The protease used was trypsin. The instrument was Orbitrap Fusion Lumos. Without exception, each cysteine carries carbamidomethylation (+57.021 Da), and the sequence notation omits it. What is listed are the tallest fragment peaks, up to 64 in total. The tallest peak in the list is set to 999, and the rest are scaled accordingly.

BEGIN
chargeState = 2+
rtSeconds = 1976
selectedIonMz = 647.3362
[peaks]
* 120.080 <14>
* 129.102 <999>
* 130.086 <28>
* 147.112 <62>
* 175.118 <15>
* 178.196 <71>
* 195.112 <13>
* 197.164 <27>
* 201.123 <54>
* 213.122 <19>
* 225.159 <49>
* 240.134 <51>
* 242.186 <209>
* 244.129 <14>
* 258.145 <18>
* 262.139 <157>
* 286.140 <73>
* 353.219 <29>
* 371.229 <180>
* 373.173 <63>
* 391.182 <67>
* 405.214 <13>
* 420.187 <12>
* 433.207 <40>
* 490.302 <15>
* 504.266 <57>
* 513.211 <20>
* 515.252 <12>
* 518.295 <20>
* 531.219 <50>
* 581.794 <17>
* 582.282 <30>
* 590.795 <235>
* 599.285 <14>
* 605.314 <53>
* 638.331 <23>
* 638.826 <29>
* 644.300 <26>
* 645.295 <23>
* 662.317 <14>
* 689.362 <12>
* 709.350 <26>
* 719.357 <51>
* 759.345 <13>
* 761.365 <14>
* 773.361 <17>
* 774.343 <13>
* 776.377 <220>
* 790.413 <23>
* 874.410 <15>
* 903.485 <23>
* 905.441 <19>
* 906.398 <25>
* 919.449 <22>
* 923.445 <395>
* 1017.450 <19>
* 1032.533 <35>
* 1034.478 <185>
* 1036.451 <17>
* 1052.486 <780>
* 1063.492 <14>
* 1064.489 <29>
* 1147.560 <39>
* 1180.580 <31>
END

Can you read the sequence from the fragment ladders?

Taking the precursor at m/z 647.3362 with its charge of 2+, we get a neutral mass of 1292.658 Da.

Here is the y series, read from the C-terminus and starting from water plus a proton (19.018):
y1 147.112: +128.094 = K
y2 262.139: +115.027 = D
y3 391.182: +129.043 = E
y4 504.266: +113.084 = L/I
y5 605.314: +101.048 = T
y6 719.357: +114.043 = N
y7 776.377: +57.020 = G
y8 923.445: +147.068 = F
y9 1052.486: +129.041 = E
y10 1180.580: +128.094 = K
MH+ minus the last y ion: 113.09 = L/I

Starting from a proton (1.007), the b series reads from the N-terminus:
b2 242.186: +241.179 = a gap (could be K + L/I, in either order)
b3 371.229: +129.043 = E
b4 518.295: +147.066 = F
b6 689.362: +171.067 = a gap (could be G + N, in either order)
b7 790.413: +101.051 = T
b8 903.485: +113.072 = L/I
b9 1032.533: +129.048 = E
b10 1147.560: +115.027 = D
Mass difference, last b ion to MH+ minus H2O: 128.09 = K

The assignment is LKEFGNTLEDK, and calculation gives its mass as 1292.661 Da. The masses do not tell L from I, so that choice is not read from the ladders.

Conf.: very strong
Assigned peaks: y1-H2O+ (129.102), y9+ (1052.486), y8+ (923.445), y10++ (590.795), y7+ (776.377), b2+ (242.186), y9-H2O+ (1034.478), b3+ (371.229), y2+ (262.139), y3+ (391.182), y3-H2O+ (373.173), y1+ (147.112), y4+ (504.266), y5+ (605.314), int. KE-H2O (240.134), y6+ (719.357), b2-NH3+ (225.159), b10+ (1147.560), b9+ (1032.533), y10+ (1180.580), y10-NH3++ (582.282), b3-H2O+ (353.219), parent-NH3++ (638.826), y1-NH3+ (130.086), b8+ (903.485), parent-H2O++ (638.331), b7+ (790.413), b4+ (518.295), y8-H2O+ (905.441), int. KE (258.145), y10-H2O++ (581.794), a4+ (490.302), y2-H2O+ (244.129), immonium F (120.080), int. KEF (405.214), y7-NH3+ (759.345), int. FGNT (420.187), b6+ (689.362)